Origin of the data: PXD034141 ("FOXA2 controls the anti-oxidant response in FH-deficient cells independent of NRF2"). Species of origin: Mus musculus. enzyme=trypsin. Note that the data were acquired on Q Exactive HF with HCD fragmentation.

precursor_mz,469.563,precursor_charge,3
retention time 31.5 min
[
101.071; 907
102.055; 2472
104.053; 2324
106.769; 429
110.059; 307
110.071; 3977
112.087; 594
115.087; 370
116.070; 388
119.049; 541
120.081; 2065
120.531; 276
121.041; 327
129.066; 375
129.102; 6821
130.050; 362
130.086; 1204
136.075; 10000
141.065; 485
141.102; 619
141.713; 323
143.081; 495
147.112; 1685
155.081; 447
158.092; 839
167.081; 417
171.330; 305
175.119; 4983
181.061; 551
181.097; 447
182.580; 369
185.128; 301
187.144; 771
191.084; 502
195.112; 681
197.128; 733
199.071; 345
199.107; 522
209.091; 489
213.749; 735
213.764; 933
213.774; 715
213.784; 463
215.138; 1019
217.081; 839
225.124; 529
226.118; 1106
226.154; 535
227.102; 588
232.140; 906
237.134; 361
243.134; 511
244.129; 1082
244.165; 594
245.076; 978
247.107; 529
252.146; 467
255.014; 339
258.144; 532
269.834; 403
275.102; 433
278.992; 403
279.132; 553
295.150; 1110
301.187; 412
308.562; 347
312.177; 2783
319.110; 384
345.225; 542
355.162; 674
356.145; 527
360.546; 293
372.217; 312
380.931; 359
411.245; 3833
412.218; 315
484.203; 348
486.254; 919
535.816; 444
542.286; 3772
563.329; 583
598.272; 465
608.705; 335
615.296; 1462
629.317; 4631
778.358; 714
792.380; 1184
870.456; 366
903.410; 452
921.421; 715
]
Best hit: KDEIEYSMVHR (very high, 99%)
Formula: C60H95N17O20S
Calculated monoisotopic mass: 1405.6660 Da
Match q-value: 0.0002
From protein: U3 small nucleolar RNA-associated protein 6 homolog (Utp6, Q8VCY6)
Residues: 81-91
Measured neutral mass: 1405.667 Da
Residues the ladder does not order: K1-D2, E3-I4
Annotation: imm E = 102.055 | imm M = 104.053 | imm H = 110.071 | imm R-NH3 = 112.087 | imm Y = 136.075 | y1-NH3 = 158.092 | y1 = 175.119 | int(EI-CO) = 215.138 | int(DE-CO) = 217.081 | int(EI-H2O) = 225.124 | b2-H2O = 226.118 | b2-NH3 = 227.102 | int(VH) = 237.134 | int(EI) = 243.134 | b2 = 244.129 | int(DE) = 245.076 | y2-NH3 = 295.150 | y2 = 312.177 | b3-H2O = 355.162 | b3-NH3 = 356.145 | y3 = 411.245 | b4 = 486.254 | y4 = 542.286 | b5-NH3 = 598.272 | b5 = 615.296 | y5 = 629.317 | b6 = 778.358 | y6 = 792.380 | y7-H2O = 903.410 | y7 = 921.421